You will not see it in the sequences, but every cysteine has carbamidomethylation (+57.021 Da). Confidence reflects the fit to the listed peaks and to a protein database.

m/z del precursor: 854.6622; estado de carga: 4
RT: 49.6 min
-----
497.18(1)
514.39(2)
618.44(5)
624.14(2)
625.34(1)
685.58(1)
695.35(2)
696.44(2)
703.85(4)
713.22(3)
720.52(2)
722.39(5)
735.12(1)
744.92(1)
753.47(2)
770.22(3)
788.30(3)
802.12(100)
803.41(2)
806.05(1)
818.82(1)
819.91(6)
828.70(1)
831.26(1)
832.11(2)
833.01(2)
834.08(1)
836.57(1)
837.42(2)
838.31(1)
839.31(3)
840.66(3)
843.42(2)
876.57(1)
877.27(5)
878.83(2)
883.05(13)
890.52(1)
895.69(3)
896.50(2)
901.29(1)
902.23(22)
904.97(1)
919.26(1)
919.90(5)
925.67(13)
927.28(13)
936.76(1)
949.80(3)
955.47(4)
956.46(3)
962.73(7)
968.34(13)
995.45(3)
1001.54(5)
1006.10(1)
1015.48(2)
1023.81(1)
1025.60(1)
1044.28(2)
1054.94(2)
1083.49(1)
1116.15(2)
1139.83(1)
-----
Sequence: GNDGAVGAAGPP(ox)GPTGP(ox)TGPP(ox)GFP(ox)GAVGAKGEAGPQGAR
Posterior probability: 10%
Next best: GNDGAVGAAGP(ox)P(ox)GPTGPTGPP(ox)GFP(ox)GAVGAKGEAGPQGAR [10%]; GNDGAVGAAGPP(ox)GP(ox)TGPTGPP(ox)GFP(ox)GAVGAKGEAGPQGAR [10%]
Positional isomers that this scan does not fully resolve.
Measured neutral mass: 3414.620 Da
Peak identities for the leading candidate:
b9	713.22
b10	770.22
y29^3	883.05
y30^3	902.23
y31^3	925.67
y20^2	927.28
y21^2	955.47
y33^3	968.34

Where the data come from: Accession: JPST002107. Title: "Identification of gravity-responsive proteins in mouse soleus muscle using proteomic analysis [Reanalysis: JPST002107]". The biological source of the sample is Mus musculus. Soleus muscle proteins, apparently split into soluble and insoluble fractions, tryptic digestion, LC-MS/MS data-dependent acquisition on LTQ Orbitrap Elite; Mascot search against UniProt, 1% FDR; label-free quantification in Progenesis. Experimental condition: strain: C57BL/6J; material: soleus muscle; treatment: hypergravity. Enzyme used for proteolysis: trypsin. The mass spectrometer was LTQ Orbitrap Elite. Fragment masses are of low resolution, good to about 0.5 m/z.